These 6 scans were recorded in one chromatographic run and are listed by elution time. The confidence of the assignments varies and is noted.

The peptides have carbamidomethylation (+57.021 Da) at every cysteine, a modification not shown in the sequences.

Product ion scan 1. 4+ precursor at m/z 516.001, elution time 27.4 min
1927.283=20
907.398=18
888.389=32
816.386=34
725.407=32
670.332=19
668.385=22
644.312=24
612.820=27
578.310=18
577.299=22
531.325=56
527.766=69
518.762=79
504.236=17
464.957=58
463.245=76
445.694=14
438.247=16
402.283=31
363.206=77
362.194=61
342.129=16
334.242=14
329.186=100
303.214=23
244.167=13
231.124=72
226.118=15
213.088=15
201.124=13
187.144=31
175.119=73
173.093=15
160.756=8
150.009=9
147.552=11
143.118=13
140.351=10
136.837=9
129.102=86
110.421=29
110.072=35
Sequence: NKHPDEDAVEAEGHEVKR with an M+1 precursor
Match confidence: 90%
Peak labels: 110.072 is immonium H, 175.119 is y_1, 213.088 is PD internal, 226.118 is b_2-17, 303.214 is y_2, 342.129 is PDE internal, 362.194 is b_3-18, 363.206 is y_6(2+), 402.283 is y_3, 463.245 is y_8(2+), 518.762 is y_9-18(2+), 527.766 is y_9(2+), 531.325 is y_4, 577.299 is y_10(2+), 612.820 is y_11(2+), 668.385 is y_5, 670.332 is y_12(2+), 725.407 is y_6, 907.398 is b_8

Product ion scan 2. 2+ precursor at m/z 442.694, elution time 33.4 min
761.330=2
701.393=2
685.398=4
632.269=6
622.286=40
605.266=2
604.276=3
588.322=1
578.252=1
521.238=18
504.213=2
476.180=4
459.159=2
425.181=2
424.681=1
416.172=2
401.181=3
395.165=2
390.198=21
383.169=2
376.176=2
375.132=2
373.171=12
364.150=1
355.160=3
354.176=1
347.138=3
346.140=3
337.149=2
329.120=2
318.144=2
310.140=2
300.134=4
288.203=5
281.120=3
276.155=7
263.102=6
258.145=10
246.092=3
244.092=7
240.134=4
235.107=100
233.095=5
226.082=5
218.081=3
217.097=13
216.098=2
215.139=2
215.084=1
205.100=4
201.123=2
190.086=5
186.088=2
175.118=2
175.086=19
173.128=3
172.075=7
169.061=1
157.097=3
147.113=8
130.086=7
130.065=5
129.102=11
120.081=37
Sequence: N(deam)FTMNEK
Match confidence: 99%
Peak labels: 120.081 is immonium F, 129.102 is y_1-18, 130.086 is y_1-17, 147.113 is y_1, 205.100 is TM-28 internal, 215.084 is TM-18 internal, 216.098 is NE-28 internal, 226.082 is NE-18 internal, 233.095 is TM internal, 235.107 is a_2, 244.092 is NE internal, 246.092 is MN internal, 258.145 is y_2-18, 263.102 is b_2, 276.155 is y_2, 346.140 is b_3-18, 347.138 is TMN internal, 364.150 is b_3, 373.171 is y_3-17, 375.132 is MNE internal, 376.176 is y_6-18(2+), 390.198 is y_3, 476.180 is TMNE internal, 504.213 is y_4-17, 521.238 is y_4, 604.276 is y_5-18, 622.286 is y_5

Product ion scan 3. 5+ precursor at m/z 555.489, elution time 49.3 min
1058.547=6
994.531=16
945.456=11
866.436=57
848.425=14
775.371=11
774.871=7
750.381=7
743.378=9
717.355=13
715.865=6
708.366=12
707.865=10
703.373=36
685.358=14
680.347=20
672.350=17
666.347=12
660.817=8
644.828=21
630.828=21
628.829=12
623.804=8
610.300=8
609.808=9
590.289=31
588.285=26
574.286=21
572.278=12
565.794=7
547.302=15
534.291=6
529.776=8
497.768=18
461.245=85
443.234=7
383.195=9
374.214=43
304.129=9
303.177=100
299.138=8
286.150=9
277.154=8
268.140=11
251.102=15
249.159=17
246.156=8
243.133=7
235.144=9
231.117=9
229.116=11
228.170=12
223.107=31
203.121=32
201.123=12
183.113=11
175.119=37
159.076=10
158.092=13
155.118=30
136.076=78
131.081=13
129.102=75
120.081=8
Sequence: VMKNYGRYYIAASYVKYLESAGAR
Match confidence: 99%
Peak labels: 131.081 is AS-28 internal, 136.076 is immonium Y, 158.092 is y_1-17, 159.076 is AS internal, 175.119 is y_1, 203.121 is a_2, 223.107 is SY-28 internal, 228.170 is VK internal, 231.117 is b_2, 243.133 is LE internal, 246.156 is y_2, 249.159 is YI-28 internal, 251.102 is SY internal, 277.154 is YI internal, 286.150 is y_3-17, 303.177 is y_3, 374.214 is y_4, 443.234 is y_5-18, 461.245 is y_5, 497.768 is y_9(2+), 534.291 is KYLE internal, 547.302 is y_10(2+), 572.278 is y_6-18, 588.285 is b_9(2+), 590.289 is y_6, 628.829 is y_11(2+), 644.828 is b_10(2+), 672.350 is y_12(2+), 680.347 is b_11(2+), 685.358 is y_7-18, 703.373 is y_7, 707.865 is y_13(2+), 708.366 is y_13(2+) M+1, 715.865 is b_12(2+), 750.381 is b_13-18(2+), 866.436 is y_8, 994.531 is y_9

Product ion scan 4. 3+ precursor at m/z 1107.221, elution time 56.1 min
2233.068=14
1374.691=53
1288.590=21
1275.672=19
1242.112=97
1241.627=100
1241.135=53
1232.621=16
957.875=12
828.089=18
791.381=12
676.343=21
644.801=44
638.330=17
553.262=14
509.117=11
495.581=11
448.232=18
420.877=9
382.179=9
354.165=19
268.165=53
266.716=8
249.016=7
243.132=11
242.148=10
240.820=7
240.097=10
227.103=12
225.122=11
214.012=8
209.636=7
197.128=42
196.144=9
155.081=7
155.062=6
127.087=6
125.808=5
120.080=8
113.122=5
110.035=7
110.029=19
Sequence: QLEAEPGLPPVQPVFITVDPERDDVEAMAR with an M+1 precursor
Match confidence: 40%
Not ruled out: Q(deam)LEAEPGLPPVQPVFITVDPERDDVEAMAR (15%)
The 1 Da shift has two readings: isotope or deamidation.
Peak labels under the best match: 120.080 is immonium F, 225.122 is b_2-17, 242.148 is b_2, 268.165 is PGL internal, 354.165 is b_3-17, 448.232 is y_4, 553.262 is b_5-18, 644.801 is y_11(2+), 676.343 is y_6, 791.381 is y_7, 1232.621 is y_22-17(2+), 1241.135 is y_22(2+), 1241.627 is y_22(2+) M+1, 1288.590 is y_11, 1374.691 is y_25(2+)

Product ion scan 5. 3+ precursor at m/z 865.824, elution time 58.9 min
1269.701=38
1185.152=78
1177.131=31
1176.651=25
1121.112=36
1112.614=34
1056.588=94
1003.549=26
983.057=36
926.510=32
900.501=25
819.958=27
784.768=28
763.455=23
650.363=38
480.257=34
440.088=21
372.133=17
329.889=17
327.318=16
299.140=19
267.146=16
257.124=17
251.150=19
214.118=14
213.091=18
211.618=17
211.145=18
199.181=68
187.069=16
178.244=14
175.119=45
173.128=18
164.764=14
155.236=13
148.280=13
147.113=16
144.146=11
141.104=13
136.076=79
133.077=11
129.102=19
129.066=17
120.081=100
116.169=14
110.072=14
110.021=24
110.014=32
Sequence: LIQQFLTLRPDQQLHIFNTLR with an M+1 precursor
Match confidence: 65%
Not ruled out: LIQQ(deam)FLTLRPDQQLHIFNTLR (20%)
The 1 Da shift has two readings: isotope or deamidation.
Peak labels under the best match: 110.072 is immonium H, 120.081 is immonium F, 175.119 is y_1, 199.181 is a_2, 650.363 is y_5, 763.455 is y_6, 900.501 is y_7, 926.510 is y_15(2+), 983.057 is y_16(2+), 1056.588 is y_17(2+), 1269.701 is y_10

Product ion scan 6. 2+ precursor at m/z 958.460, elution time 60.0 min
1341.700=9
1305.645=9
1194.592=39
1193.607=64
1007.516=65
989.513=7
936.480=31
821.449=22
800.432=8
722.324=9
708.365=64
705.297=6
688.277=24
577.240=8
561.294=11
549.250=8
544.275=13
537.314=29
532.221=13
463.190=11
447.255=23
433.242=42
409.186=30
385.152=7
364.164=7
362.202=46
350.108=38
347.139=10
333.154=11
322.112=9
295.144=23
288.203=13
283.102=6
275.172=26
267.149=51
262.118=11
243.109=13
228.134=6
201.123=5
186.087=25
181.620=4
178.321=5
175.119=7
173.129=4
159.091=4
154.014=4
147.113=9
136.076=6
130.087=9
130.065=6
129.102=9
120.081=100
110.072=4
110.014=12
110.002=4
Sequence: FFNANQWADIFQASGAK with an M+1 precursor
Match confidence: 90%
Peak labels: 120.081 is immonium F, 129.102 is y_1-18, 130.087 is y_1-17, 147.113 is y_1, 159.091 is immonium W, 186.087 is NA internal, 201.123 is y_2-17, 243.109 is NQ internal, 262.118 is FN internal, 267.149 is a_2, 275.172 is y_3, 295.144 is b_2, 333.154 is FNA internal, 362.202 is y_4, 409.186 is b_3, 433.242 is y_5, 463.190 is b_4-17, 544.275 is y_6-17, 561.294 is y_6, 577.240 is b_5-17, 705.297 is b_6-17, 708.365 is y_7, 722.324 is b_6, 821.449 is y_8, 936.480 is y_9, 989.513 is y_10-18, 1007.516 is y_10, 1193.607 is y_11

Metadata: The sample comes from Homo sapiens. Protease: trypsin. Precursor fragmentation: HCD.